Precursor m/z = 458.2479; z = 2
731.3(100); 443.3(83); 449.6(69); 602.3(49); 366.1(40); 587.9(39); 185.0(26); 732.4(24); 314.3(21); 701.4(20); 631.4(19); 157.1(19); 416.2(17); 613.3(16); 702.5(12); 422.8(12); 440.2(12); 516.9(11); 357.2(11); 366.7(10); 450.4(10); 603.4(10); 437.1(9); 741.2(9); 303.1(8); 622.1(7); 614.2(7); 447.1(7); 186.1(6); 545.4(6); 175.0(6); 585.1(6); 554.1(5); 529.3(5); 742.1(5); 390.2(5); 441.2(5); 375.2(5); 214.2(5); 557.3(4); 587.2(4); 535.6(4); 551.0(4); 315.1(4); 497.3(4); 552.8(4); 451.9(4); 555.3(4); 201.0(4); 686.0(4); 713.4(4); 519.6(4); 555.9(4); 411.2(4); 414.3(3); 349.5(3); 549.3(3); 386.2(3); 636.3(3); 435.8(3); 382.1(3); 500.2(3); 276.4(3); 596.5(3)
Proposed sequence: ALEGELQR
Estimated probability: 0.99
Mods: none
Chemical formula: C38H66N12O14
Theoretical neutral mass: 914.4821 Da
Mass error: -1.0 ppm
Cleavages seen: 6 of 7
Organism: Rattus norvegicus
Observed mass: 914.481 Da
Stretches of unproven order: G4-E5
Ions assigned: 731.3 (y6+), 449.6 (precursor-H2O++), 602.3 (y5+), 366.1 (y6++), 185.0 (b2+), 732.4 (y6+ isotope), 314.3 (b3+), 157.1 (a2+ or y1-H2O+), 416.2 (y3+), 613.3 (b6+), 422.8 (y7++), 603.4 (y5+ isotope), 741.2 (b7+), 303.1 (y2+), 614.2 (b6+ isotope), 175.0 (y1+), 742.1 (b7+ isotope), 500.2 (b5+)

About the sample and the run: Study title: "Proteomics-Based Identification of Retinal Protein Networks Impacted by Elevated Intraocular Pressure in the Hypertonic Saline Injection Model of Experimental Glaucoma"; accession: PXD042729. The biological material was derived from Rattus norvegicus. The peptides come from proteins digested with trypsin. MS/MS acquired on LTQ Orbitrap Velos. Fragments were measured at unit resolution, so match them within 0.5 m/z.